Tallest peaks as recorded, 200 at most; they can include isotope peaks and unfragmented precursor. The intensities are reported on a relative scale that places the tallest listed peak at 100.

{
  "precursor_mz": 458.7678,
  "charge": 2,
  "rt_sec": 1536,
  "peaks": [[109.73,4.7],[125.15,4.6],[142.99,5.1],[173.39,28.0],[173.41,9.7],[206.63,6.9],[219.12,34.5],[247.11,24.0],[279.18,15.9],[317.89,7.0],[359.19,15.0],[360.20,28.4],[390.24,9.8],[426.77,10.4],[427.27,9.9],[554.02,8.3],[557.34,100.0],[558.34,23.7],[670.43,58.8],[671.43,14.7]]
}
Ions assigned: 219.12 [a2], 247.11 [b2], 279.18 [y5²⁺], 360.20 [b3], 557.34 [y5], 558.34 [y5 isotope], 670.43 [y6], 671.43 [y6 isotope]
Top candidate: M[Oxidation]VLPLATR
Estimated confidence: strong
Modifications: oxidation on M1; Calculated monoisotopic mass: 915.5212 Da; Error: -0.1 ppm; Explained intensity: 72%; Bond coverage: 2 of 7; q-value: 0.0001

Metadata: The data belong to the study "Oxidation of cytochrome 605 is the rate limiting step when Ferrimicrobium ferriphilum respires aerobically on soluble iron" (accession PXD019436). The specimen is from Ferrimicrobium acidiphilum DSM 19497. Sample conditions: run type: fraction series; strain: DSM 19497; material: cells; fraction: basic reverse phase fraction 12. Digestion protease: trypsin. Measured on Orbitrap Fusion (HCD).